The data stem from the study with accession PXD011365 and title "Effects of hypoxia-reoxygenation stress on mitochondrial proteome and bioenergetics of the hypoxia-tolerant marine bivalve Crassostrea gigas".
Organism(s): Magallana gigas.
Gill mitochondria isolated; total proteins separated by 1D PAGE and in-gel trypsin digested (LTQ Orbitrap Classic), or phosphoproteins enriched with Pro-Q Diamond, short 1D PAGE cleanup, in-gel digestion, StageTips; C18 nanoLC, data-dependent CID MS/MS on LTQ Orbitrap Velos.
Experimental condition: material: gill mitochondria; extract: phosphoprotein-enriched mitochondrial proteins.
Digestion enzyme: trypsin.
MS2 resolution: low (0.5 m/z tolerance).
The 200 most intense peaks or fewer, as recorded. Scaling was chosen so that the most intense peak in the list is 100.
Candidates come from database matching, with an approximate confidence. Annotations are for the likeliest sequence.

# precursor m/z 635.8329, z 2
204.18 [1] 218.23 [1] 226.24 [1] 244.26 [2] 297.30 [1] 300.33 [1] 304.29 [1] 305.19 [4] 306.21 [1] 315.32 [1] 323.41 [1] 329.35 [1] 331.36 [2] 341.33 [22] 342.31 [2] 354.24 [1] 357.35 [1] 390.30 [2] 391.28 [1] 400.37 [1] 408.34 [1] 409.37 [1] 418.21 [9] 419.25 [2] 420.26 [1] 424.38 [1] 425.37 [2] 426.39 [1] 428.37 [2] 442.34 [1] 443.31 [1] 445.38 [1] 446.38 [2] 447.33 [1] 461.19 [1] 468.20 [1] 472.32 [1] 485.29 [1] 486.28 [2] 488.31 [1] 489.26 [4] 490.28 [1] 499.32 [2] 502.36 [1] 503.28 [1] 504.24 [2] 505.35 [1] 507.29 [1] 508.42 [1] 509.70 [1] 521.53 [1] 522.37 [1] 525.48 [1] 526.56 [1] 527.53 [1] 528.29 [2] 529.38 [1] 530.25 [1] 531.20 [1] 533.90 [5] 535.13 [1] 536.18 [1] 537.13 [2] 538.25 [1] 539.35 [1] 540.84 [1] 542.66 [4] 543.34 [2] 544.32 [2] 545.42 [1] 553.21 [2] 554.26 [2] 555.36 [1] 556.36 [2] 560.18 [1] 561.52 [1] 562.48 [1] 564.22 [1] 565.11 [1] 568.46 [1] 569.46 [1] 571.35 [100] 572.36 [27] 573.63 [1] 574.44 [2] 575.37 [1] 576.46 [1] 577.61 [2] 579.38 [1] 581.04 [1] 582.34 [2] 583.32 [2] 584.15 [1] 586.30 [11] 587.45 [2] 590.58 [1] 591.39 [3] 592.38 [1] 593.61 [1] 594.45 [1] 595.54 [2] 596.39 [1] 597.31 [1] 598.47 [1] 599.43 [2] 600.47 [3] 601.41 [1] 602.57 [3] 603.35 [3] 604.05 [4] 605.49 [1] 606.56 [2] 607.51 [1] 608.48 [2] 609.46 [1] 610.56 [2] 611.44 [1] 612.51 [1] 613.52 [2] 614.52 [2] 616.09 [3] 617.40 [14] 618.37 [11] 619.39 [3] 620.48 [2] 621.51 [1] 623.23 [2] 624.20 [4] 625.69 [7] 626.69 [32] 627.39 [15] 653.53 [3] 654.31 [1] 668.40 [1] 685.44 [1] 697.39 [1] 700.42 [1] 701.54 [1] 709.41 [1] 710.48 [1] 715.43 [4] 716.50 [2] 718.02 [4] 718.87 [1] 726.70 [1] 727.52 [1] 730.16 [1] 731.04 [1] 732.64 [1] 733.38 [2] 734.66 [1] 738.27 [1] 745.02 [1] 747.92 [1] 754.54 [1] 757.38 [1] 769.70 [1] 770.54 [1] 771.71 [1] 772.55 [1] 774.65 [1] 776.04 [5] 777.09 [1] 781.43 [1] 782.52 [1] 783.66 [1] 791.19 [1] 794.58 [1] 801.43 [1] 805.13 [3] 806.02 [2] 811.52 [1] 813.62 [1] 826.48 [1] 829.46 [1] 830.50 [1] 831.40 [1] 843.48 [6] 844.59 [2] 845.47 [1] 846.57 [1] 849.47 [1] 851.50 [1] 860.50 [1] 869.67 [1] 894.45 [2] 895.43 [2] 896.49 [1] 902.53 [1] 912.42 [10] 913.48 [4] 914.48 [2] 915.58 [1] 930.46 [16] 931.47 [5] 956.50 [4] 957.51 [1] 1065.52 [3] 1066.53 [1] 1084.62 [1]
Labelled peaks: y3 = 341.33; y5 = 499.32; y6 = 586.30; y7 = 715.43; y8 = 843.48; y9 = 956.50; b4 = 428.37; b5 = 556.36; b9 = 930.46; b9-H2O = 912.42; p-H2O++ = 626.69; y6 13C = 587.45; y7 13C = 716.50; y8 13C = 844.59; b9 13C = 931.47; y9 13C = 957.51
Match: VSQLQESGTPPK [99%]
Modifications: none | Molecular formula: C54H91N15O20 | Share of listed intensity explained: 22% | Bonds covered: 6 of 11 | Precursor neutral mass: 1269.651 Da | Residues the ladder does not order: V1-Q3, G8-T9, P10-K12